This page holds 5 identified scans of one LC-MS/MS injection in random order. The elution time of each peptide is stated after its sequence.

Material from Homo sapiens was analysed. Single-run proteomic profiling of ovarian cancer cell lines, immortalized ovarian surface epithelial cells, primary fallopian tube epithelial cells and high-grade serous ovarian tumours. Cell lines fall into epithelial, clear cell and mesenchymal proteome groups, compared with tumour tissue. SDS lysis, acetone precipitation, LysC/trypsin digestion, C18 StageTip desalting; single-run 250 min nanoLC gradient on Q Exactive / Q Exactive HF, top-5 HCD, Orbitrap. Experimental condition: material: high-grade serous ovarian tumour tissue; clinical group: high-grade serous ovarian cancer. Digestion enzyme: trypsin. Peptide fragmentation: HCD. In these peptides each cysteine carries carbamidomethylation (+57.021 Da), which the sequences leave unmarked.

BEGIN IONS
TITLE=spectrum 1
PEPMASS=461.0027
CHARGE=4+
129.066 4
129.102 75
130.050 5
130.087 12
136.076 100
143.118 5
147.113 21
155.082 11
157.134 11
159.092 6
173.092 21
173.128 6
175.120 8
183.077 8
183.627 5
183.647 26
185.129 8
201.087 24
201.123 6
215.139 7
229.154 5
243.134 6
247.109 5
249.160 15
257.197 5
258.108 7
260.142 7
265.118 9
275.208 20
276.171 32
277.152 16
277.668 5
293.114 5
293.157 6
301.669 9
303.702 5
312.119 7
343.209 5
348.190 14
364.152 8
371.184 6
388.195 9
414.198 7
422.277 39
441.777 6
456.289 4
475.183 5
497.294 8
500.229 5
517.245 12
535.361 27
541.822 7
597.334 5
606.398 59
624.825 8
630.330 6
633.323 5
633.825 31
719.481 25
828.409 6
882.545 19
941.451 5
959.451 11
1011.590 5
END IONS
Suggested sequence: MKQELEAEYLAIFKK
ID confidence: 99%
Alternatives: -
Marked peaks: 129.102: y1-H2O; 130.087: y1-NH3; 136.076: Imm-Y; 147.113: y1; 157.134: int. LA-CO; 173.092: int. EA-CO; 183.077: int. EA-H2O; 185.129: int. LA; 201.087: int. EA; 215.139: int. EL-CO; 243.134: int. EL; 257.197: y2-H2O; 258.108: int. QE; 260.142: b2; 265.118: int. EY-CO; 275.208: y2; 276.171: int. FK; 293.114: int. EY; 303.702: y5++; 348.190: int. YLA; 364.152: int. AEY; 371.184: b6-H2O++; 422.277: y3; 441.777: y7++; 497.294: y8-H2O++; 517.245: b4; 535.361: y4; 541.822: y9++; 597.334: y10-H2O++; 606.398: y5; 630.330: b5; 719.481: y6; 882.545: y7; 959.451: b8; 1011.590: y8
Retention time: 170.1 min

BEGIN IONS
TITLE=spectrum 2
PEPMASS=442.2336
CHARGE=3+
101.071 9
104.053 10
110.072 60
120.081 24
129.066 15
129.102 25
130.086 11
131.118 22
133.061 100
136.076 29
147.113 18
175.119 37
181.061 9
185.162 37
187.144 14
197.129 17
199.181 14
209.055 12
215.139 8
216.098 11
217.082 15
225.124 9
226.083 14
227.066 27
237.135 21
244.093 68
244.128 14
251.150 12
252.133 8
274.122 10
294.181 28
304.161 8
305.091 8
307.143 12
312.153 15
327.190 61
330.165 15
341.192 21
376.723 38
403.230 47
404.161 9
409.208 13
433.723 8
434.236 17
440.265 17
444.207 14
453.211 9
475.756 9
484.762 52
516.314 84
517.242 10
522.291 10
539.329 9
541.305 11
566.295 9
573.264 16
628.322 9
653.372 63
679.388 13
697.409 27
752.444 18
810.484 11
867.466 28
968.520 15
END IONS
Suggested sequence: DQITDVHLVER
ID confidence: 99%
Alternatives: -
Marked peaks: 101.071: Imm-Q; 110.072: Imm-H; 175.119: y1; 187.144: int. IT-CO; 197.129: int. IT-H2O; 215.139: int. IT; 216.098: a2; 217.082: int. TD; 226.083: b2-H2O; 227.066: b2-NH3; 237.135: int. VH; 244.093: b2; 251.150: int. HL; 304.161: y2; 312.153: int. ITD-H2O; 327.190: y5++; 330.165: int. ITD; 376.723: y6++; 403.230: y3; 434.236: y7++; 453.211: int. TDVH; 475.756: y8-H2O++; 484.762: y8++; 516.314: y4; 541.305: y9++; 653.372: y5; 752.444: y6; 867.466: y7; 968.520: y8
Retention time: 107.4 min

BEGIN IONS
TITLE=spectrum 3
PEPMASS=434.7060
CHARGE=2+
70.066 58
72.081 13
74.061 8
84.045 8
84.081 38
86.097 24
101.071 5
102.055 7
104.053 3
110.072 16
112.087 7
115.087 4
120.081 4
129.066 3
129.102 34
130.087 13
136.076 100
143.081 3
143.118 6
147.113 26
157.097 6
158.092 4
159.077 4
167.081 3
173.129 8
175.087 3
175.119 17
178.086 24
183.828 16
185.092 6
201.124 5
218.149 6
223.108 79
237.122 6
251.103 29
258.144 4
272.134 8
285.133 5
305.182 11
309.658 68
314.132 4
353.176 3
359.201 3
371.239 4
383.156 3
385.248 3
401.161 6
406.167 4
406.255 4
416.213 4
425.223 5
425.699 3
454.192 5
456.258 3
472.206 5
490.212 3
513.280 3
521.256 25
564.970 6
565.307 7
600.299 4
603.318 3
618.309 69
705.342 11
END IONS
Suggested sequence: YSPSESAK
ID confidence: 99%
Alternatives: -
Marked peaks: 70.066: Imm-P; 84.045: Imm-E-H2O; 84.081: Imm-K-NH3; 102.055: Imm-E; 129.102: y1-H2O; 130.087: y1-NH3; 136.076: Imm-Y; 147.113: y1; 157.097: int. SP-CO; 159.077: int. SA; 167.081: int. SP-H2O; 185.092: int. SP; 201.124: y2-NH3; 218.149: y2; 223.108: a2; 251.103: b2; 305.182: y3; 309.658: y6++; 314.132: int. PSE; 353.176: y7++; 416.213: y4-H2O; 425.699: p-H2O++; 472.206: int. PSESA; 521.256: y5; 600.299: y6-H2O; 618.309: y6; 705.342: y7
Retention time: 21.3 min

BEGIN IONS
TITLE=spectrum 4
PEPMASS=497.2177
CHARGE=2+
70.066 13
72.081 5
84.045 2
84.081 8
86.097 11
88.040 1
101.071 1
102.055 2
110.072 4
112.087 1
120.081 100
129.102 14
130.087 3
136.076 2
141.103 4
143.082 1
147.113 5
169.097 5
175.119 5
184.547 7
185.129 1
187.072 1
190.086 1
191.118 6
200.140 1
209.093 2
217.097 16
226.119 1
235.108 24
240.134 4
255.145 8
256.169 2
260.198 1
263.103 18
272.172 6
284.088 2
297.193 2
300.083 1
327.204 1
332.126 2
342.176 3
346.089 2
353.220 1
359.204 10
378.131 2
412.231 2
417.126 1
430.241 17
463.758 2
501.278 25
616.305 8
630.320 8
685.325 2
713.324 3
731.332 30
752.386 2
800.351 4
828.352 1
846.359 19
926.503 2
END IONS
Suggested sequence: FDN[Deamidated]DAASPR
ID confidence: 99%
Alternatives: -
Marked peaks: 70.066: Imm-P; 88.040: Imm-D; 112.087: Imm-R-NH3; 120.081: Imm-F; 143.082: int. AA; 175.119: y1; 187.072: int. DA; 235.108: a2; 255.145: y2-NH3; 263.103: b2; 272.172: y2; 342.176: y3-NH3; 346.089: int. DN[Deamidated]D; 359.204: y3; 378.131: b3; 412.231: y4-H2O; 417.126: int. DN[Deamidated]DA; 430.241: y4; 501.278: y5; 616.305: y6; 713.324: y7-H2O; 731.332: y7; 828.352: y8-H2O; 846.359: y8
Apparently also in the isolation window: PAALAAAPAKPGGAGGSK (3+, m/z 497.95): 147.113: y1; 169.097: b2; 240.134: b3; 353.220: b4; 630.320: y8; 926.503: y11
Retention time: 53.3 min

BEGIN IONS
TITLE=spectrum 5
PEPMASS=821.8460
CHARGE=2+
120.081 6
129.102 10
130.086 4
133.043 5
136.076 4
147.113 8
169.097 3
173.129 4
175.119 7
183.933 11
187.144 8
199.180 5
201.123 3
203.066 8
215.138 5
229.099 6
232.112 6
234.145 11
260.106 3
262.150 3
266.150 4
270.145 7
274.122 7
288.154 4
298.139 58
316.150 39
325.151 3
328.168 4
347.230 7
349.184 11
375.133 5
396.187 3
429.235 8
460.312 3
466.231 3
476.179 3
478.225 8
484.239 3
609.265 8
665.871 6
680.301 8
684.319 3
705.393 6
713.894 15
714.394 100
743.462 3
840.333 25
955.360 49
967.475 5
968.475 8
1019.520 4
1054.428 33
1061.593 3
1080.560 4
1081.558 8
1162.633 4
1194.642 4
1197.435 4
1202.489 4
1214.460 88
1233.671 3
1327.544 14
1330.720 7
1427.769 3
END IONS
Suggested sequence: DSLICVDCAMESSR
ID confidence: 99%
Alternatives: -
Marked peaks: 133.043: Imm-C(cam); 173.129: int. SL-CO; 175.119: y1; 201.123: int. SL; 203.066: b2; 232.112: int. CV-CO; 260.106: int. CV; 262.150: y2; 274.122: int. IC; 288.154: a3; 298.139: b3-H2O; 316.150: b3; 349.184: y3; 375.133: int. CVD; 429.235: b4; 478.225: y4; 609.265: y5; 680.301: y6; 840.333: y7; 955.360: y8; 1054.428: y9; 1197.435: y10-NH3; 1214.460: y10; 1327.544: y11
Retention time: 146.8 min